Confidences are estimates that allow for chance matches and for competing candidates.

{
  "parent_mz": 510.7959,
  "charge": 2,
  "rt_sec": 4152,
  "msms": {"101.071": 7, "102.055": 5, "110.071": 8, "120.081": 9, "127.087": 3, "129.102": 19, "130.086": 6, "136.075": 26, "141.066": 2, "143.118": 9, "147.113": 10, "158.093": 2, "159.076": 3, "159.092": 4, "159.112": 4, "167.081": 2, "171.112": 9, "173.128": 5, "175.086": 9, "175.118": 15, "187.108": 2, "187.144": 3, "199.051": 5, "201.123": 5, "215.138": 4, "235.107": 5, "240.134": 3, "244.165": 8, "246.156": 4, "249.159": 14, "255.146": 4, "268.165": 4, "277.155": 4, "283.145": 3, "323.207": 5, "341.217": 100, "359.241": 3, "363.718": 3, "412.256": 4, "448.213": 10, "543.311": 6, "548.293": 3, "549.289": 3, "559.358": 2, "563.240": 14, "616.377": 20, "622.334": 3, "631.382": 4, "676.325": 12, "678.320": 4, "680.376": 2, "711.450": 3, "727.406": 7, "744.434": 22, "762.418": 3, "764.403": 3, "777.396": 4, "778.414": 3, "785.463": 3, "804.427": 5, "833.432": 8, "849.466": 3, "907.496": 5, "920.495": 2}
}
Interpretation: LYQGSLIAR (high, 99%)
Formula: C46H77N13O13
Error: +0.8 ppm
Intensity explained: 27%
Bond coverage: 7 of 8
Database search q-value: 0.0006
From protein: Transcriptional regulator, LacI family (VC_1557, Q9KRS9)
Labelled peaks: 136.075 [Y immonium] | 744.434 [y7] | 616.377 [y6] | 175.118 [y1] | 249.159 [a2] | 727.406 [y7-17] | 101.071 [Q immonium] | 907.496 [y8] | 246.156 [y2] | 277.155 [b2] | 359.241 [y3] | 363.718 [y7-18^2] | 559.358 [y5] | 158.093 [y1-17]

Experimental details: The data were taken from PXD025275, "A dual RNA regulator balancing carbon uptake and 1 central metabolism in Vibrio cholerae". Species of origin: Vibrio cholerae O1 biovar El Tor str. N16961. Co-immunoprecipitation proteomics to identify proteins binding the small protein VcdP in Vibrio cholerae. Wild-type cells carrying an empty vector control or a SPA-tagged VcdP over-expression plasmid were pulled down with anti-FLAG antibody, in three replicates each. The sample: material: cell lysate immunoprecipitate; genotype: wild type with empty vector control; treatment: anti-FLAG pull-down; medium: LB; time: mid-log phase. Protein cleavage by trypsin. Instrument: Q Exactive Plus, HCD.